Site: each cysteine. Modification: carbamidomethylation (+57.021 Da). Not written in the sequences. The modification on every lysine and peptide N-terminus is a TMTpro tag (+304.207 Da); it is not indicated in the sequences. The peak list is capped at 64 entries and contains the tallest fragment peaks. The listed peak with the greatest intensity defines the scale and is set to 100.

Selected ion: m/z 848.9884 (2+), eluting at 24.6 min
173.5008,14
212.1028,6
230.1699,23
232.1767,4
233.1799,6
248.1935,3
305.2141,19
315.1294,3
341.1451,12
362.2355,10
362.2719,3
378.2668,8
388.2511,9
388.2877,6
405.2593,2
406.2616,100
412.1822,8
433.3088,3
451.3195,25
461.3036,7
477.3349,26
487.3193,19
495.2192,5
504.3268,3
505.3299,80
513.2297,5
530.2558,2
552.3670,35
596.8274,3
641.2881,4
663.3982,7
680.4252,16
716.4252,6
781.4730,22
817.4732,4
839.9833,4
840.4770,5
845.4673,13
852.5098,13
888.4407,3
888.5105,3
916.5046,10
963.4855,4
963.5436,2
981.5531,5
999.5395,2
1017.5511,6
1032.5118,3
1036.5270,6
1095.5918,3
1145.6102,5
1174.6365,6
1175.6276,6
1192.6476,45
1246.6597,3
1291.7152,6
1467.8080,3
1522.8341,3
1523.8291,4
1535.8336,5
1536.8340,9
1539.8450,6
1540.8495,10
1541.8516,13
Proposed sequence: TVPNEATQTK
Chance of being right: 0.99
Molecular formula: C61[13C]14H127N15[15N]4O24
Mass error: -1.8 ppm
Share of listed intensity explained: 77%
Cleavages seen: 9 of 9
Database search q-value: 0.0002
Residues whose order the peaks leave open: none
Fragment ions:
  212.10 internal PN
  305.21 tag ion
  315.13 internal NEA
  341.15 internal PNE
  378.27 a1
  406.26 b1
  412.18 internal PNEA
  433.31 y1-H2O
  451.32 y1
  477.33 a2
  487.32 b2-H2O
  505.33 b2
  513.23 internal PNEAT
  552.37 y2
  596.83 y8^2
  641.29 internal PNEATQ
  663.40 y3-NH3
  680.43 y3
  716.43 b4
  781.47 y4
  817.47 a5
  839.98 p-H2O^2
  840.48 p-NH3^2
  845.47 b5
  852.51 y5
  888.51 a6
  916.50 b6
  963.54 y6-H2O
  981.55 y6
  999.54 b7-H2O
  1017.55 b7
  1095.59 y7
  1145.61 b8
  1174.64 y8-H2O
  1175.63 y8-NH3
  1192.65 y8
  1246.66 b9
  1291.72 y9

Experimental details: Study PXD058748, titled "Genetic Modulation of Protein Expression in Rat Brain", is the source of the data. Organism(s): Rattus norvegicus. Whole brain lysed in urea, Lys-C and trypsin digestion, 11-plex or 16-plex TMT labelling, offline basic reversed-phase fractionation, acidic LC-MS/MS on Orbitrap Fusion. Conditions of this sample: material: whole brain. The enzyme used for digestion was trypsin. The measurements used Orbitrap Fusion as the mass spectrometer and HCD for fragmentation.